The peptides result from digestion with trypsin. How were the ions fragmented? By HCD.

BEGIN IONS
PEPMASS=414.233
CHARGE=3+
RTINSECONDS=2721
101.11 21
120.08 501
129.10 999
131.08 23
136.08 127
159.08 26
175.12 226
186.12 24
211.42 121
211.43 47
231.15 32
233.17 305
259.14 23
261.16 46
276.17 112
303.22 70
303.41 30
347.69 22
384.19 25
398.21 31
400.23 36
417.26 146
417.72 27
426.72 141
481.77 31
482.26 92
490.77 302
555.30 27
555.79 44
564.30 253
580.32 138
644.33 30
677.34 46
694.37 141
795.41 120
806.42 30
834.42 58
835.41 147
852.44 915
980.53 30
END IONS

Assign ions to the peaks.
| m/z | ion |
|---|---|
| 852.44 | y7 |
| 120.08 | imm(F) |
| 233.17 | a2 |
| 490.77 | y8^2 |
| 564.30 | y9^2 |
| 175.12 | y1 |
| 835.41 | y7-NH3 |
| 417.26 | y3 |
| 694.37 | y5 |
| 426.72 | y7^2 |
| 580.32 | y4 |
| 136.08 | imm(Y) |
| 795.41 | y6 |
| 276.17 | internal FK |
| 482.26 | y8-NH3^2 |
| 303.22 | y2 |
| 834.42 | y7-H2O |
| 261.16 | b2 |
| 677.34 | y5-NH3 |
| 555.79 | y9-NH3^2 |
| 400.23 | y3-NH3 |
| 481.77 | y8-H2O^2 |
| 398.21 | y6^2 |
| 806.42 | b7-H2O |
| 980.53 | y8 |
| 417.72 | y7-H2O^2 |
| 555.30 | y9-H2O^2 |
| 159.08 | internal GT |
| 186.12 | b3-H2O^2 |
| 131.08 | internal GT-CO |
| 347.69 | y5^2 |
| 101.11 | imm(K) |

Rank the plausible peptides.
IFKGTNYNKR
Estimated probability: 99%

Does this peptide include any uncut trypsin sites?
No cut occurred after K3 and K9, so the count is 2.

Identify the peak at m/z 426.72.
The peak at m/z 426.72 is y7^2: the last 7 residues (GTNYNKR), charge 2+.